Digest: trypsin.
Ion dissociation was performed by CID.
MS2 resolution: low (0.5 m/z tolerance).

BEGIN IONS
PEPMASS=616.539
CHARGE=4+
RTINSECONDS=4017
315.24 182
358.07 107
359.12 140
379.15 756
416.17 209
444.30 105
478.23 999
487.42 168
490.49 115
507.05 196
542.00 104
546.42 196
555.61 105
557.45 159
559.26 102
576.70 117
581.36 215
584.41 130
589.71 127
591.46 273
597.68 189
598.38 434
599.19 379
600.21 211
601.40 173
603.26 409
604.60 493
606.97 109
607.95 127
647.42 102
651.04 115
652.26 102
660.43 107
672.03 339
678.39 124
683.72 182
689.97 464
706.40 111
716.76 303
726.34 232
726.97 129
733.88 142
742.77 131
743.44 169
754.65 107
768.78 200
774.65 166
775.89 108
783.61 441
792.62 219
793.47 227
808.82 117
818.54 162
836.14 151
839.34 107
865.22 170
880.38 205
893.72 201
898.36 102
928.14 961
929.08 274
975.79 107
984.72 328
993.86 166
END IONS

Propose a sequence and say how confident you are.
AAATESFGYNTEEIVSSDIVGM[+15.9949]R [0.99]

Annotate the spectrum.
478.23 [y4], 928.14 [b18-H2O^2], 379.15 [y3], 783.61 [y14^2], 984.72 [b19-H2O^2], 591.46 [y5], 726.34 [y13^2], 793.47 [y7], 792.62 [b15^2], 416.17 [a5], 880.38 [y8], 315.24 [b4], 557.45 [b11^2], 836.14 [b16^2], 742.77 [b14^2], 678.39 [b7], 706.40 [y6], 898.36 [b9]

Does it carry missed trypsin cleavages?
Zero missed sites.